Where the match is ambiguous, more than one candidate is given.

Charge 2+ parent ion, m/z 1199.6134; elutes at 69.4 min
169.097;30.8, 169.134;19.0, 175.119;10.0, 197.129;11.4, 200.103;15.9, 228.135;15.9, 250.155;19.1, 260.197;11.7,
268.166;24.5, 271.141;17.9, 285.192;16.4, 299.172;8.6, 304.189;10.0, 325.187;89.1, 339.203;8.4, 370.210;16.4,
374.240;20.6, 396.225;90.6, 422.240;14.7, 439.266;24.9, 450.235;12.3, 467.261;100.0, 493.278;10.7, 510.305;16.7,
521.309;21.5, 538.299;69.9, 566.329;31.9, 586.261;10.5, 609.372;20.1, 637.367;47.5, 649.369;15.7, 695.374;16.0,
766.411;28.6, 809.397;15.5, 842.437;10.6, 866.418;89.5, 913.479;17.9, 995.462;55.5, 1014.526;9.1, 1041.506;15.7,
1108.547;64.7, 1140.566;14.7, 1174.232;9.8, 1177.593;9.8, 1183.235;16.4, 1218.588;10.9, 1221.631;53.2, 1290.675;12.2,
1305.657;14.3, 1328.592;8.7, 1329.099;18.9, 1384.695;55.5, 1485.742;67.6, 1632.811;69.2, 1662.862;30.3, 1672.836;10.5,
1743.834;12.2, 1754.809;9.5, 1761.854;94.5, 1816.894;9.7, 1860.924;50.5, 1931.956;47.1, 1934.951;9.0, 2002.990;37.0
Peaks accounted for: 260.197 [y2+]; 374.240 [y3+]; 521.309 [y4+]; 649.369 [y5+]; 809.397 [y6+]; 866.418 [y7+]; 995.462 [y8+]; 1108.547 [y9+]; 1221.631 [y10+]; 1384.695 [y11+]; 1485.742 [y12+]; 1632.811 [y13+]; 1761.854 [y14+]; 1860.924 [y15+]; 1931.956 [y16+]; 2002.990 [y17+]; 169.097 [b2+]; 268.166 [b3+]; 396.225 [b4+]; 467.261 [b5+]; 538.299 [b6+]; 637.367 [b7+]; 766.411 [b8+]; 913.479 [b9+]; 1014.526 [b10+]; 1177.593 [b11+]; 1290.675 [b12+]; 1743.834 [y14-H2O+]; 250.155 [b3-H2O+]; 450.235 [b5-NH3+]; 439.266 [a5+]; 510.305 [a6+]; 609.372 [a7+]; 169.134 [PV-CO internal]; 197.129 [PV internal]; 200.103 [QA internal]; 228.135 [VQ internal]; 271.141 [QAA internal]; 299.172 [VQA internal]; 325.187 [PVQ internal]; 370.210 [VQAA internal]; 566.329 [PVQAAV internal]
Match: APVQAAVEFTYLLEGC[Carbamidomethyl]QFNLK - 0.99
Molecular formula: C110H168N26O32S
Monoisotopic mass: 2397.2039 Da
Share of listed intensity explained: 84%
Backbone bonds with an ion: 18 of 20
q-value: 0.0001
Protein match: Slr0552 protein (slr0552, Q55514)
Taxon: Synechocystis sp.
Observed mass: 2397.212 Da

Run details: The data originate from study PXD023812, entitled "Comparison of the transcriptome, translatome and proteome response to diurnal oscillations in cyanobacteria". Taxonomy: Synechocystis sp. PCC 6803 substr. GT-I. Conditions of this sample: strain: PCC 6803 substrain GT-I; material: cells; medium: BG-11; setting: turbidostat photobioreactor, artificial day-night light regime, 7% CO2. The proteins underwent trypsin digestion. Mass spectrometer: Q Exactive HF. Fragmentation method: HCD.